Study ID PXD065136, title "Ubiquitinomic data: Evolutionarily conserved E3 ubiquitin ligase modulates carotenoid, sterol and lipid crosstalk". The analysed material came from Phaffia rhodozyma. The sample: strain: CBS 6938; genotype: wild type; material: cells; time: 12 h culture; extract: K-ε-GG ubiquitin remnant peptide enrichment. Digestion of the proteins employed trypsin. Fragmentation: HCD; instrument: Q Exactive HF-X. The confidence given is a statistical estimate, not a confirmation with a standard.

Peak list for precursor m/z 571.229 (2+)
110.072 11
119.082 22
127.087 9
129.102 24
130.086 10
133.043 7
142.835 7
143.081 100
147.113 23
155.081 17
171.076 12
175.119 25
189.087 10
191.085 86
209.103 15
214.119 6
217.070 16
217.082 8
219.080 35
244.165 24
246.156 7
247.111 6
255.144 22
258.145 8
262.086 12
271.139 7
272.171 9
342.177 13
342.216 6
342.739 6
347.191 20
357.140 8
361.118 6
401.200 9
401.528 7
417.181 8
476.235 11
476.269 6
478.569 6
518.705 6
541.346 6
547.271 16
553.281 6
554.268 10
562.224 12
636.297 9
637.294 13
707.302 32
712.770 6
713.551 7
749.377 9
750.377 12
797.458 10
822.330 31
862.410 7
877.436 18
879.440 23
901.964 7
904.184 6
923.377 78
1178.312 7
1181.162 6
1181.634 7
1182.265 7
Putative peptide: SMTDC[Carbamidomethyl]AEAEK
Confidence: 99%
Modified residues: carbamidomethylation on C5
Formula: C43H72N12O20S2
Matched intensity: 41%
Cleavages seen: 7 of 9
Source protein: Ammonium-dependent carbamoyl phosphate synthetase (A0A0F7SR08)
Species: Phaffia rhodozyma
Ions assigned: y1-H2O 129.102; y1-NH3 130.086; imm. C(cam) 133.043; y1 147.113; a2 191.085; b2 219.080; y2-H2O 258.145; y3 347.191; internal C[Carbamidomethyl]AE 361.118; y4 476.235; y9-H2O^2 518.705; y5 547.271; parent-H2O^2 562.224; y6 707.302; y7 822.330; y8 923.377